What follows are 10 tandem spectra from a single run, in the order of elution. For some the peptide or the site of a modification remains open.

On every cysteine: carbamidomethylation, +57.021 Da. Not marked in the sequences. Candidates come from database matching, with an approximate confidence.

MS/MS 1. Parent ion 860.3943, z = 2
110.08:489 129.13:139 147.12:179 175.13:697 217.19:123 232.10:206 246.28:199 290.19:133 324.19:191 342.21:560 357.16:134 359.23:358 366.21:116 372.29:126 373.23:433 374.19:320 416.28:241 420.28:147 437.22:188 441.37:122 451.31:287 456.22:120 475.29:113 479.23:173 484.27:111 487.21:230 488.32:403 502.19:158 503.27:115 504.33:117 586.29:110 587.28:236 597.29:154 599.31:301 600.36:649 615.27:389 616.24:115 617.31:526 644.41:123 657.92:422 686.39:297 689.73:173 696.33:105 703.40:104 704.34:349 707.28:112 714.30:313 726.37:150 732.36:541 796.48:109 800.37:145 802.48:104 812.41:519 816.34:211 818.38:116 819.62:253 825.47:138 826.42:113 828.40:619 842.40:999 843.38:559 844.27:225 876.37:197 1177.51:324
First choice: FGHHGGNHPVKDM[+15.9949]DR (prob. 0.99)
Elemental formula: C72H106N26O22S | Share of listed intensity explained: 19% | Cleavages seen: 7 of 14 | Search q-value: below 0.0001 | Observed mass: 1718.774 Da
Peak labels: [(175.13, "y1"), (290.19, "y2"), (437.22, "y3"), (876.37, "y7"), (689.73, "y12(2+)"), (342.21, "b3"), (479.23, "b4"), (707.28, "b7"), (324.19, "b3-H2O"), (451.31, "a4"), (110.08, "imm. H")]

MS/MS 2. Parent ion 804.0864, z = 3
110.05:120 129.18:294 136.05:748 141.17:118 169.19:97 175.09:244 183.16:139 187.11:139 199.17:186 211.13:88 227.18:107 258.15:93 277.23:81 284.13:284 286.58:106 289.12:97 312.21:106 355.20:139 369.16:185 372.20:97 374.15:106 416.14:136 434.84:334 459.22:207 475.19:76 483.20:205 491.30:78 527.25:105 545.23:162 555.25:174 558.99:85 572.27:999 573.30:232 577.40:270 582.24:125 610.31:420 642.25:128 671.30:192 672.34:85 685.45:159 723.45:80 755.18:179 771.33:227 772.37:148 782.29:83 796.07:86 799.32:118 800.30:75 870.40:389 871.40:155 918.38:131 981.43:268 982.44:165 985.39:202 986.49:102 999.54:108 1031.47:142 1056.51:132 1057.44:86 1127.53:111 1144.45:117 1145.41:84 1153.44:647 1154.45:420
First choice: LIKGDDEPIYLPADAQVPYHR (prob. 0.99)
Elemental formula: C110H168N28O33 | Share of listed intensity explained: 64% | Cleavages seen: 18 of 20 | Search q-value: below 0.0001 | Observed mass: 2409.237 Da
Peak labels: [(175.09, "y1"), (312.21, "y2"), (475.19, "y3"), (572.27, "y4"), (286.58, "y4(2+)"), (671.30, "y5"), (799.32, "y6"), (870.40, "y7"), (985.39, "y8"), (1056.51, "y9"), (1153.44, "y10"), (577.40, "y10(2+)"), (227.18, "b2"), (355.20, "b3"), (527.25, "b5"), (642.25, "b6"), (771.33, "b7"), (434.84, "b8(2+)"), (981.43, "b9"), (491.30, "b9(2+)"), (1144.45, "b10"), (555.25, "y4-NH3"), (782.29, "y6-NH3"), (199.17, "a2"), (110.05, "imm. H"), (136.05, "imm. Y"), (573.30, "y4 isotope"), (672.34, "y5 isotope"), (800.30, "y6 isotope"), (871.40, "y7 isotope"), (982.44, "b9 isotope"), (986.49, "y8 isotope"), (1057.44, "y9 isotope"), (1145.41, "b10 isotope"), (1154.45, "y10 isotope")]

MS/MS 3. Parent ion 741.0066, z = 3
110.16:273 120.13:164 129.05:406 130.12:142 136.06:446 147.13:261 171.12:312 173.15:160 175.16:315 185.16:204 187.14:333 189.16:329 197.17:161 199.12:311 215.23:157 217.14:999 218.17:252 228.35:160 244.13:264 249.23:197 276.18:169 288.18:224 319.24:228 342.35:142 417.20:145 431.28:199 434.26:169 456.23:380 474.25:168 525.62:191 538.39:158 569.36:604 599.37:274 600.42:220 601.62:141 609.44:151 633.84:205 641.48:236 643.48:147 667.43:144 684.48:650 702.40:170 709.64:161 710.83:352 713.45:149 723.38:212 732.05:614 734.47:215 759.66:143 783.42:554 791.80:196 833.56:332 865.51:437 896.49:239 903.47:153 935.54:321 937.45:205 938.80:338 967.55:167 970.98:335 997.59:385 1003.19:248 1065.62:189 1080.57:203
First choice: TDAGM[+15.9949]FDVSHM[+15.9949]TIVDLHGSR (prob. 0.99)
Elemental formula: C92H145N27O33S2 | Share of listed intensity explained: 48% | Cleavages seen: 15 of 19 | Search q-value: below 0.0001 | Observed mass: 2219.998 Da
Peak labels: [(175.16, "y1"), (319.24, "y3"), (456.23, "y4"), (569.36, "y5"), (684.48, "y6"), (783.42, "y7"), (896.49, "y8"), (997.59, "y9"), (641.48, "y11(2+)"), (734.47, "y13(2+)"), (791.80, "y14(2+)"), (865.51, "y15(2+)"), (938.80, "y16(2+)"), (967.55, "y17(2+)"), (1003.19, "y18(2+)"), (217.14, "b2"), (288.18, "b3"), (244.13, "y2-H2O"), (199.12, "b2-H2O"), (474.25, "b5-H2O"), (710.83, "b13-H2O(2+)"), (189.16, "a2"), (110.16, "imm. H"), (120.13, "imm. F")]

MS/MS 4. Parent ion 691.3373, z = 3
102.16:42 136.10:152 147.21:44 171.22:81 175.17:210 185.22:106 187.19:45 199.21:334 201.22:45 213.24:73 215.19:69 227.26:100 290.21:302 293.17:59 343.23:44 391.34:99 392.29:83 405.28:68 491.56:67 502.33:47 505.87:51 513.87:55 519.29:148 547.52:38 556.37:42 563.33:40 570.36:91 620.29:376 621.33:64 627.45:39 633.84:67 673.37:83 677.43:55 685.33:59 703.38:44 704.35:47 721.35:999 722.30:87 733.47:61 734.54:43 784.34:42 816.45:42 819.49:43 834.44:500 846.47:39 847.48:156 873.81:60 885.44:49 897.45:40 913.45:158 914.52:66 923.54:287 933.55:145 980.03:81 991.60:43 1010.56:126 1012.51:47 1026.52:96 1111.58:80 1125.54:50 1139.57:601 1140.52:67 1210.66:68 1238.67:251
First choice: LLGDRYEYEVITTNDDR (prob. 0.99)
Elemental formula: C89H138N24O33 | Share of listed intensity explained: 70% | Cleavages seen: 12 of 16 | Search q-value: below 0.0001 | Observed mass: 2070.990 Da
Peak labels: [(175.17, "y1"), (290.21, "y2"), (405.28, "y3"), (519.29, "y4"), (620.29, "y5"), (721.35, "y6"), (834.44, "y7"), (933.55, "y8"), (923.54, "y15(2+)"), (980.03, "y16(2+)"), (227.26, "b2"), (847.48, "b7"), (1010.56, "b8"), (505.87, "b8(2+)"), (1139.57, "b9"), (570.36, "b9(2+)"), (1238.67, "b10"), (502.33, "y4-NH3"), (703.38, "y6-H2O"), (704.35, "y6-NH3"), (816.45, "y7-H2O"), (199.21, "a2"), (819.49, "a7"), (136.10, "imm. Y"), (621.33, "y5 isotope"), (722.30, "y6 isotope"), (1140.52, "b9 isotope")]

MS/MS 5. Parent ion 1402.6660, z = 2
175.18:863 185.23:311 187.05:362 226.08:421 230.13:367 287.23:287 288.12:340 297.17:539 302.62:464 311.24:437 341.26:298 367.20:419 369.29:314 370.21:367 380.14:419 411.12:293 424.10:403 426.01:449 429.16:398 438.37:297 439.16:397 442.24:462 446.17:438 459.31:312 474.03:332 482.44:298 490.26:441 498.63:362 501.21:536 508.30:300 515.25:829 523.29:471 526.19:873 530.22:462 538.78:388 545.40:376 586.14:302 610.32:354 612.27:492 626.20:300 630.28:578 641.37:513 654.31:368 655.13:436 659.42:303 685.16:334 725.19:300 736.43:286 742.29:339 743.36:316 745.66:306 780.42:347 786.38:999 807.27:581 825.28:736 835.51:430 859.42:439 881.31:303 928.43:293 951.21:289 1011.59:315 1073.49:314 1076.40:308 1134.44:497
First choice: NTATAAETSVQAPAQTQPIVGIGDGEDY (prob. 0.90)
Elemental formula: C118H186N32O47 | Share of listed intensity explained: 16% | Cleavages seen: 8 of 27 | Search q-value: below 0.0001 | Observed mass: 2803.317 Da
Peak labels: [(297.17, "y2"), (426.01, "y3"), (655.13, "y6"), (825.28, "y8"), (1134.44, "y11"), (287.23, "b3"), (459.31, "b5"), (530.22, "b6"), (742.29, "b8-H2O"), (928.43, "b10-H2O")]

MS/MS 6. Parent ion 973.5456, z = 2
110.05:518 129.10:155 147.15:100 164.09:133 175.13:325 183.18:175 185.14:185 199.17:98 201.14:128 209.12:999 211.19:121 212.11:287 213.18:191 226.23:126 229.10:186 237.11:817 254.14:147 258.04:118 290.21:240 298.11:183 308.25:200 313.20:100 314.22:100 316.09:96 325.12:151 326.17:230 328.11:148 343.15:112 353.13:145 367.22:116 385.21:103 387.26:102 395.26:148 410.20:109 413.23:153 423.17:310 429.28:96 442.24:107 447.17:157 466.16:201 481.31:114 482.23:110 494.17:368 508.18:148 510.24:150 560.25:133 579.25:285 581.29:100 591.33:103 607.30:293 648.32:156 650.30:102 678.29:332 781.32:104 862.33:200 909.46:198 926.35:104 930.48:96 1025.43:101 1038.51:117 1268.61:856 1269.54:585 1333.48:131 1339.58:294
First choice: HVADALAPQLATVVISANR (prob. 0.99)
Elemental formula: C85H144N26O26 | Share of listed intensity explained: 52% | Cleavages seen: 10 of 18 | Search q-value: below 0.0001 | Observed mass: 1945.077 Da
Peak labels: [(175.13, "y1"), (447.17, "y4"), (560.25, "y5"), (930.48, "y9"), (1268.61, "y12"), (1339.58, "y13"), (237.11, "b2"), (308.25, "b3"), (423.17, "b4"), (494.17, "b5"), (607.30, "b6"), (678.29, "b7"), (343.15, "y3-NH3"), (290.21, "b3-H2O"), (209.12, "a2"), (395.26, "a4"), (466.16, "a5"), (579.25, "a6"), (650.30, "a7"), (1269.54, "y12 isotope")]

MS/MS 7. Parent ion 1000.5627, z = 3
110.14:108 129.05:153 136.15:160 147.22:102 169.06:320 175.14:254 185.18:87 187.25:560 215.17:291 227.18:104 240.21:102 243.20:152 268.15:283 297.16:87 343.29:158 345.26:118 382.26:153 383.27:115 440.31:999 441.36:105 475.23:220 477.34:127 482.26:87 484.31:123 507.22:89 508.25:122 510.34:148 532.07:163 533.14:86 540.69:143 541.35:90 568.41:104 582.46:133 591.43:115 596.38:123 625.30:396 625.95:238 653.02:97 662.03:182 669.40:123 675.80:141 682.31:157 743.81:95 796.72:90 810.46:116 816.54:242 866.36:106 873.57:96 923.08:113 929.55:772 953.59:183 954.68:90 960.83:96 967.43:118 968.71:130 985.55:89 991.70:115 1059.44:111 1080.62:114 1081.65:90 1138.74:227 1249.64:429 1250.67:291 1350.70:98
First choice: TLPAVNKGDALTLLELTPAQHFTKPPAR (prob. 0.99)
Elemental formula: C136H223N37O39 | Share of listed intensity explained: 55% | Cleavages seen: 17 of 27 | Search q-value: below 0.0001 | Observed mass: 2998.666 Da
Peak labels: [(175.14, "y1"), (343.29, "y3"), (440.31, "y4"), (568.41, "y5"), (669.40, "y6"), (816.54, "y7"), (953.59, "y8"), (477.34, "y8(2+)"), (1081.65, "y9"), (1249.64, "y11"), (625.30, "y11(2+)"), (1350.70, "y12"), (960.83, "y17(2+)"), (1138.74, "y21(2+)"), (929.55, "y26(3+)"), (215.17, "b2"), (482.26, "b5"), (596.38, "b6"), (484.31, "b10(2+)"), (1080.62, "b11"), (591.43, "b12(2+)"), (187.25, "a2"), (110.14, "imm. H"), (441.36, "y4 isotope"), (954.68, "y8 isotope"), (1250.67, "y11 isotope")]

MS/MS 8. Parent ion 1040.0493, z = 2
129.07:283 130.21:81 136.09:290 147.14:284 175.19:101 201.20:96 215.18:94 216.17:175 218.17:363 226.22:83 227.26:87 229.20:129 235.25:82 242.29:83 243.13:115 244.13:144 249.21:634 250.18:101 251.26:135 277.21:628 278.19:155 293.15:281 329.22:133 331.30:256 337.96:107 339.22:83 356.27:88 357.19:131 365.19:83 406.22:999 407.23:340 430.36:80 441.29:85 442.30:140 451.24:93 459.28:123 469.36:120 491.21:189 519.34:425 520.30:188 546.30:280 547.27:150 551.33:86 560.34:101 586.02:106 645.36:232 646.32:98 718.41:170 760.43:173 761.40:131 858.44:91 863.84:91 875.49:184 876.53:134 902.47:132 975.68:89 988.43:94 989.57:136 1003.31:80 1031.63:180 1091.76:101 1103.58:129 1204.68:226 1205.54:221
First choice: IYELLDKTDIDDVSQLAK (prob. 0.99)
Elemental formula: C92H151N21O33 | Share of listed intensity explained: 58% | Cleavages seen: 12 of 17 | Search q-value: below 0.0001 | Observed mass: 2078.084 Da
Peak labels: [(147.14, "y1"), (218.17, "y2"), (331.30, "y3"), (459.28, "y4"), (546.30, "y5"), (645.36, "y6"), (760.43, "y7"), (988.43, "y9"), (1103.58, "y10"), (277.21, "b2"), (406.22, "b3"), (519.34, "b4"), (129.07, "y1-H2O"), (201.20, "y2-NH3"), (441.29, "y4-H2O"), (442.30, "y4-NH3"), (249.21, "a2"), (858.44, "b7-NH3 or y8-NH3"), (875.49, "y8 or b7"), (1204.68, "y11 or b10"), (136.09, "imm. Y"), (407.23, "b3 isotope"), (520.30, "b4 isotope"), (646.32, "y6 isotope")]

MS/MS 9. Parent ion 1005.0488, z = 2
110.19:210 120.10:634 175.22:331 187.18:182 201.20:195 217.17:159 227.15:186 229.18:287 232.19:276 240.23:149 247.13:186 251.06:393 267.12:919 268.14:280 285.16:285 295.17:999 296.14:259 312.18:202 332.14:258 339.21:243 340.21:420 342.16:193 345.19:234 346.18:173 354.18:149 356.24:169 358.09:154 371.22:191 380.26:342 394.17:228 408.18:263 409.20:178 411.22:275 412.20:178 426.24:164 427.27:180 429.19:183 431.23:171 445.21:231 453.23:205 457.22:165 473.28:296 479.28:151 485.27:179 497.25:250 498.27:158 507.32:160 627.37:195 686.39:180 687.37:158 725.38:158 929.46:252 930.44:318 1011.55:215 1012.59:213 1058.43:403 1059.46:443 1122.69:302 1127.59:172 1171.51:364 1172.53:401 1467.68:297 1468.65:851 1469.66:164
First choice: ASVNGLPMIDTAAGLLNPVR (prob. 0.90)
Elemental formula: C87H149N25O27S | Share of listed intensity explained: 11% | Cleavages seen: 6 of 19 | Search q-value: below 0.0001 | Observed mass: 2008.083 Da
Peak labels: [(175.22, "y1"), (371.22, "y3"), (485.27, "y4"), (1011.55, "y10"), (1467.68, "y14"), (429.19, "b5"), (240.23, "b3-H2O"), (411.22, "b5-H2O"), (354.18, "b4-H2O or y3-NH3")]

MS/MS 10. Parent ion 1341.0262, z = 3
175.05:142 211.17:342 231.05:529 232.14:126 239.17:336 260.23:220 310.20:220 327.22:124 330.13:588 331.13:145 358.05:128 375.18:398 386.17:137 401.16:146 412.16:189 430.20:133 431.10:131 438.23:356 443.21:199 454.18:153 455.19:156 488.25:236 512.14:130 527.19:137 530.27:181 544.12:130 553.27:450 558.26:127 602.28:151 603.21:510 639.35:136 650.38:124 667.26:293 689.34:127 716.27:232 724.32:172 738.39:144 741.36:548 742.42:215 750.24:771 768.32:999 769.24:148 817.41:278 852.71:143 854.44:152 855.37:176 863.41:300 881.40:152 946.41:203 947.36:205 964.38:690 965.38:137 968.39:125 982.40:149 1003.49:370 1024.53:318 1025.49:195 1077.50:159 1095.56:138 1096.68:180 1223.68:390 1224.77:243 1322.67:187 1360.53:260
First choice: TEVLSGQQAACEMAALDEVGHVM[+15.9949]AAIVGAAGLLPTLAAIR (prob. 0.45); TEVLSGQQAACEM[+15.9949]AALDEVGHVMAAIVGAAGLLPTLAAIR (prob. 0.45)
Observed mass: 4020.057 Da
Peak labels for the leading candidate: [(175.05, "y1"), (430.20, "y4"), (741.36, "y7"), (854.44, "y8"), (1024.53, "y10"), (1095.56, "y11"), (1223.68, "y13"), (1322.67, "y14"), (863.41, "y18(2+)"), (231.05, "b2"), (330.13, "b3"), (443.21, "b4"), (530.27, "b5"), (412.16, "y4-H2O"), (512.14, "b5-H2O"), (968.39, "b10-NH3"), (742.42, "y7 isotope"), (1025.49, "y10 isotope"), (1224.77, "y13 isotope")]

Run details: The sample material stems from Salmonella phage SPN3US. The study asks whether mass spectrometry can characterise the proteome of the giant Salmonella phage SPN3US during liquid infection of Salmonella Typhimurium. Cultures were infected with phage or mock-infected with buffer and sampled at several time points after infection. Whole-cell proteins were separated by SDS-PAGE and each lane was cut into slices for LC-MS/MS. Sample details: material: cells; medium: M9CA medium with glucose. Protease: trypsin. The instrument was Orbitrap Fusion Lumos. Fragment m/z values are accurate only to about 0.5.